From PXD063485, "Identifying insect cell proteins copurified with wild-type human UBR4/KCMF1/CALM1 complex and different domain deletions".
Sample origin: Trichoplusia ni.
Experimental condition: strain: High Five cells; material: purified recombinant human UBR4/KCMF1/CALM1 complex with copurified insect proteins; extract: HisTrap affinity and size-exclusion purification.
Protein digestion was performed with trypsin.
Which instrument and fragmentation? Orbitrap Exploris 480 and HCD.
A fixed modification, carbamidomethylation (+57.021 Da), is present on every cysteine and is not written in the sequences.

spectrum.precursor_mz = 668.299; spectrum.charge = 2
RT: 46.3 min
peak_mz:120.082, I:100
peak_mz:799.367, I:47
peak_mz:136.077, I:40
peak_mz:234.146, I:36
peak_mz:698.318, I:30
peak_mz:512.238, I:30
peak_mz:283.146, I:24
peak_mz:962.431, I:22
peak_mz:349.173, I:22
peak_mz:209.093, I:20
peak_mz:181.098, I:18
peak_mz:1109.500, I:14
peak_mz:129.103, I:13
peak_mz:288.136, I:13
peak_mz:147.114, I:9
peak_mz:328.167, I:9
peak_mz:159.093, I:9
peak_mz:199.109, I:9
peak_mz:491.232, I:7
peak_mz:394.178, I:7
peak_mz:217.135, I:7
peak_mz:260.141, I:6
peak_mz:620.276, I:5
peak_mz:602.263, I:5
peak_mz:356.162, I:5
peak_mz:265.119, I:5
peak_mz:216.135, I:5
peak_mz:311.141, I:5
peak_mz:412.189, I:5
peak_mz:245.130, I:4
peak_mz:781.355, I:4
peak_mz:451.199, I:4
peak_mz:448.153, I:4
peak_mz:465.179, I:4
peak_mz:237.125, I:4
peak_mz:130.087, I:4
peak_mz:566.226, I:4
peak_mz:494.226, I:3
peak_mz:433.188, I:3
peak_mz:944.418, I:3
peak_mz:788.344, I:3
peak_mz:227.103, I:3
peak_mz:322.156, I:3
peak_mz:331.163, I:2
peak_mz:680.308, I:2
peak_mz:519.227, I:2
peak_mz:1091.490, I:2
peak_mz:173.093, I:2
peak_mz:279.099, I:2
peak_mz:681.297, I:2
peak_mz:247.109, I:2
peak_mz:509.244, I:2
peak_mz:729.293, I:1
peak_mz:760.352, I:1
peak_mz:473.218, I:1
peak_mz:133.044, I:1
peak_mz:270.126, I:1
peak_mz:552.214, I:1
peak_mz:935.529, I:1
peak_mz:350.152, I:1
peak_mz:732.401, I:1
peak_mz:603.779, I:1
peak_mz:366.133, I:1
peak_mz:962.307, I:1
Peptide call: EPFYTWYDSK (0.99)
Molecular formula: C65H82N12O19
Calculated monoisotopic mass: 1334.5819 Da
Cleavages seen: 9 of 9
From protein: Digestive cysteine proteinase 2 (LOC113494464, A0A7E5VJZ2)
Residues: 44-53
Precursor neutral mass: 1334.583 Da
Residues whose order the peaks leave open: none
Matched peaks: imm(F) 120.082, y1-H2O 129.103, y1-NH3 130.087, imm(Y) 136.077, y1 147.114, imm(W) 159.093, a2 199.109, b2-H2O 209.093, y2-H2O 216.135, internal PF-CO 217.135, b2 227.103, y2 234.146, internal YT-CO 237.125, internal PF 245.130, internal YT-H2O 247.109, internal TW-CO 260.141, internal YT 265.119, internal TW-H2O 270.126, internal YD 279.099, internal FY-CO 283.146, internal TW 288.136, internal FY 311.141, internal WY-CO 322.156, y3-H2O 331.163, y3 349.173, internal WY 350.152, b3-H2O 356.162, internal YDS 366.133, internal FYT-H2O 394.178, internal FYT 412.189, internal YTW-H2O 433.188, internal YTW 451.199, internal WYD 465.179, y4-H2O 494.226, internal PFYT 509.244, y4 512.238, b4-H2O 519.227, internal WYDS 552.214, internal TWYD 566.226, y9++ 603.779, b5-H2O 620.276, y5-H2O 680.308, y5-NH3 681.297, y5 698.318, y6-H2O 781.355, y6 799.367, y7-H2O 944.418, y7 962.431, y8-H2O 1091.490, y8 1109.500